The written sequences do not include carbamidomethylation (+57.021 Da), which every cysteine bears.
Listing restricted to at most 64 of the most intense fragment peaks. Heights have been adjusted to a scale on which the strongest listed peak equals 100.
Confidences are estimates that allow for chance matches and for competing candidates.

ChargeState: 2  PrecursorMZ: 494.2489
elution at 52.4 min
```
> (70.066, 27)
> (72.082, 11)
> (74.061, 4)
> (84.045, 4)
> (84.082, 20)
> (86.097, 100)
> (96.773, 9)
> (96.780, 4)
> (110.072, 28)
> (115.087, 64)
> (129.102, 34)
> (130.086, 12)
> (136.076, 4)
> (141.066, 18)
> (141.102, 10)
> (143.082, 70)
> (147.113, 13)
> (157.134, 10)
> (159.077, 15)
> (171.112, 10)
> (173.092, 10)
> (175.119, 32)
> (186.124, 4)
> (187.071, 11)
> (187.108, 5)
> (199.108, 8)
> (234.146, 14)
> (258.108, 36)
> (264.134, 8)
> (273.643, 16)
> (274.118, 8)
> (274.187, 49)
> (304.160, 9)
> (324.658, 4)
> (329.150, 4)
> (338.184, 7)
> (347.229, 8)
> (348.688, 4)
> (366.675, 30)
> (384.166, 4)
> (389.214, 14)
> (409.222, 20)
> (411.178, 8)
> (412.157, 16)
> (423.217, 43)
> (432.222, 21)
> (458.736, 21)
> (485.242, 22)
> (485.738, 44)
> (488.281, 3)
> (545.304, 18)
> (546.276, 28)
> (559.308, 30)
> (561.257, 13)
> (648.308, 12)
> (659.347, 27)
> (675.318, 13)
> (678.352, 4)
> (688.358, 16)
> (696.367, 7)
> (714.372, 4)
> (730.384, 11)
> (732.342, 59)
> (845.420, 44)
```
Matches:
  AADANGVDVR	99%
Modifications: none | Monoisotopic mass: 986.4781 Da | Precursor mass error: +5.2 ppm | Precursor neutral mass: 986.483 Da | Stretches of unproven order: none
Assigned peaks: 175.119 (y1 +R), 274.187 (y2 +V), 389.214 (y3 +D), 488.281 (y4 +V), 545.304 (y5 +G), 659.347 (y6 +N), 730.384 (y7 +A), 143.082 (b2 +AA), 258.108 (b3 +D), 329.150 (b4 +A), 115.087 (a2), 485.242 (precursor-H2O^2), 485.738 (precursor-NH3^2), 159.077 (int. AD-CO), 187.071 (int. AD), 72.082 (immonium V)

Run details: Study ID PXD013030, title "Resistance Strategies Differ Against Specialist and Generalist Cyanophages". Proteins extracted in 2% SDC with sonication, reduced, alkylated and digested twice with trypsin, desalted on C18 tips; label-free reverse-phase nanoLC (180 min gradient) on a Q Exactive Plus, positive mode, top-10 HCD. Recorded for this sample: organism: Synechococcus; treatment: cyanophage infection. Protein cleavage by trypsin. Fragmentation: HCD.